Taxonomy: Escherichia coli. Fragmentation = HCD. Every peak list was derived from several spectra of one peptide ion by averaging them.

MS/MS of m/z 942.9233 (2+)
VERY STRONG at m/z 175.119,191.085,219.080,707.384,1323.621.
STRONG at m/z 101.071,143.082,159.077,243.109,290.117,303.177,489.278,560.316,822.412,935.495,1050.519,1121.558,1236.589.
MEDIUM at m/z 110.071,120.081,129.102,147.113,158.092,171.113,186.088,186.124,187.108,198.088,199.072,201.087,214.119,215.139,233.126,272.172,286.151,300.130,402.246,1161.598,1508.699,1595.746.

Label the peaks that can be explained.
101.071	imm Q
120.081	imm F
158.092	y1-NH3
159.077	AS internal
175.119	y1
186.088	GQ internal
187.108	SV internal
191.085	a2
219.080	b2
286.151	y2-NH3
290.117	b3
303.177	y2
402.246	y3
489.278	y4
560.316	y5
707.384	y6
822.412	y7
935.495	y8
1050.519	y9
1121.558	y10
1236.589	y11
1323.621	y12
1508.699	y14

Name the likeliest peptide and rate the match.
SMASGQSDADLDFASVQR (near certain, 99%)